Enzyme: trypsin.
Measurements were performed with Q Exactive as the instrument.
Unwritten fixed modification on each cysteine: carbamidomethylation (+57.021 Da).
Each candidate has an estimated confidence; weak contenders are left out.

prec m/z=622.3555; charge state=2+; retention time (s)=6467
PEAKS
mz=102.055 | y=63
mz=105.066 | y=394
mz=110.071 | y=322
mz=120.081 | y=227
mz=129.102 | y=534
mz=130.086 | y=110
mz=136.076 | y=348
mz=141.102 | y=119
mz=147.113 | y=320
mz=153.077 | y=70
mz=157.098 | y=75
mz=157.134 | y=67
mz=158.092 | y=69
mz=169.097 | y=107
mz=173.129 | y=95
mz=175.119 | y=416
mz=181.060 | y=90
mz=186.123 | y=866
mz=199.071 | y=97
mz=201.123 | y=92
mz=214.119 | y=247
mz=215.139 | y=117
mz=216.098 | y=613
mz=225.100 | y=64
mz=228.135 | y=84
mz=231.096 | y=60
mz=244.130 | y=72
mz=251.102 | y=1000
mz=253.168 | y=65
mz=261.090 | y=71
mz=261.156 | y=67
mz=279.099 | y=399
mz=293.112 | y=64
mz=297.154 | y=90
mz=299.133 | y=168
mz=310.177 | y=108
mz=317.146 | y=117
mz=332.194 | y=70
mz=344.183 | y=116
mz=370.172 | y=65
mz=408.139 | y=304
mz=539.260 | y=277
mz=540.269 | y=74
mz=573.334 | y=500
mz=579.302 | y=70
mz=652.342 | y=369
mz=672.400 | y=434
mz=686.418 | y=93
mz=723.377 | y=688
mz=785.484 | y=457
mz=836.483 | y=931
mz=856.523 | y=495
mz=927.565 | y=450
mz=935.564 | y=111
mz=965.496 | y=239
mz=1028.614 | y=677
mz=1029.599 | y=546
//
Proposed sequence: SQTAALVAEVVR
P(correct): 99%
Mods: none | Calculated mass: 1242.6932 Da | Intensity explained: 32% | Bond coverage: 7 of 11 | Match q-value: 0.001 | Order not fixed by the main ion series: S1-Q2, A8-V11
Fragment assignments: 175.119 (y1); 573.334 (y5); 672.400 (y6); 785.484 (y7); 856.523 (y8); 927.565 (y9); 1028.614 (y10); 216.098 (b2); 317.146 (b3); 158.092 (y1-NH3); 199.071 (b2-NH3); 299.133 (b3-H2O); 370.172 (b4-H2O); 244.130 (internal TAA); 102.055 (E immonium)